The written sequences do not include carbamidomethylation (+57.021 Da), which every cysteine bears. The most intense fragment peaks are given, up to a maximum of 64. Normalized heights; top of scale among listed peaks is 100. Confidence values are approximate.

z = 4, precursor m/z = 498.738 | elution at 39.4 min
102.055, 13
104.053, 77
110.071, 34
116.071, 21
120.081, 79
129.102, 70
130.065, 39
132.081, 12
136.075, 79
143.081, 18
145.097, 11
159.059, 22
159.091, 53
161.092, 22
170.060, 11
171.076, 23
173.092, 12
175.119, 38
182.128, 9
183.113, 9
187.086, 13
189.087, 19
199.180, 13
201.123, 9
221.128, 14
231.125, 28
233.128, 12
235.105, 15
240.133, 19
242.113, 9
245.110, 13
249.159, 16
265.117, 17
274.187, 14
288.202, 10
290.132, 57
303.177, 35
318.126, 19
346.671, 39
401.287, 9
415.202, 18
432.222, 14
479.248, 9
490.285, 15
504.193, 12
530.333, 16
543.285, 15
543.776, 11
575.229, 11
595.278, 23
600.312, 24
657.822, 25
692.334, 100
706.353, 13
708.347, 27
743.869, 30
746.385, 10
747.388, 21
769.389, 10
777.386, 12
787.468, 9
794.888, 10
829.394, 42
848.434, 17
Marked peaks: 175.119 [y1]; 303.177 [y2]; 432.222 [y3]; 595.278 [y4]; 692.334 [y5]; 346.671 [y5++]; 829.394 [y6]; 415.202 [y6++]; 479.248 [y7++]; 600.312 [y9++]; 657.822 [y10++]; 708.347 [y11++]; 743.869 [y12++]; 318.126 [b2]; 290.132 [a2]; 145.097 [internal TA-CO]; 161.092 [internal ST-CO]; 171.076 [internal ST-H2O]; 173.092 [internal TA]; 189.087 [internal ST]; 102.055 [immonium E]; 104.053 [immonium M]; 110.071 [immonium H]; 136.075 [immonium Y]; 159.091 [immonium W]
Interpretation: MWSTATDLEKHPYEQR, high
Share of listed intensity explained: 55%; From protein: High mobility group protein B4 (HMGB4, Q8WW32)

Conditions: Sample species: Homo sapiens. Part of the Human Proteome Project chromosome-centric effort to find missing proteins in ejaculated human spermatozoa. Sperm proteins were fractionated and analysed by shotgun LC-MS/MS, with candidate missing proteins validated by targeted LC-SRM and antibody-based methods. Proteolysis: trypsin. Tandem mass spectra were obtained by HCD.